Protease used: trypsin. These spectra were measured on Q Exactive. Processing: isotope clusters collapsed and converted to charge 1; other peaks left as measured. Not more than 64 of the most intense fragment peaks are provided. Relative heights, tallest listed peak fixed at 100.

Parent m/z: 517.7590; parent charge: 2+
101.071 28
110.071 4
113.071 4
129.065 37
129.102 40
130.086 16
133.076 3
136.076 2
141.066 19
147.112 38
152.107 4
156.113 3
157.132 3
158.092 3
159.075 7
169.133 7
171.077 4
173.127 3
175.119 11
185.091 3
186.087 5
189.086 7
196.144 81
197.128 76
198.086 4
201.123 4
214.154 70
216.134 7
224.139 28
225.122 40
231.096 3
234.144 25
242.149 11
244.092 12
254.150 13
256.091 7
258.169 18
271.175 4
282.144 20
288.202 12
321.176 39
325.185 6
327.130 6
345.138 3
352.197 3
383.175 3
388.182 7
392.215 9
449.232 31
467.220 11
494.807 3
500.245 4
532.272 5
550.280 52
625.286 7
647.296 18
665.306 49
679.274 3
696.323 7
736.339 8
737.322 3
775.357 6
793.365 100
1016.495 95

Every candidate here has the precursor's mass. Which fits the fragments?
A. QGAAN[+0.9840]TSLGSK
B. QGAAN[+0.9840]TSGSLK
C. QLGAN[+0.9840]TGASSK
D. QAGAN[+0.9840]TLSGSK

Option C.

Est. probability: 0.99
Peak annotations: 101.071 = a(1); 129.065 = int(GA); 129.102 = y(1)-H2O; 130.086 = y(1)-NH3; 141.066 = int(TG-H2O); 147.112 = y(1); 159.075 = int(TG); 214.154 = a(2); 216.134 = y(2)-H2O; 224.139 = b(2)-H2O; 225.122 = y(5)²⁺; 234.144 = y(2); 242.149 = b(2); 244.092 = int(GAN[+0.9840]); 271.175 = a(3); 282.144 = b(3)-NH3; 321.176 = y(3); 345.138 = int(GAN[+0.9840]T); 352.197 = b(4)-H2O; 388.182 = y(9)-H2O²⁺; 392.215 = y(4); 449.232 = y(5); 467.220 = b(5)-H2O; 532.272 = y(6)-H2O; 550.280 = y(6); 625.286 = b(7)-H2O; 647.296 = y(7)-H2O; 665.306 = y(7); 696.323 = b(8)-H2O; 736.339 = y(8); 775.357 = y(9)-H2O; 793.365 = y(9)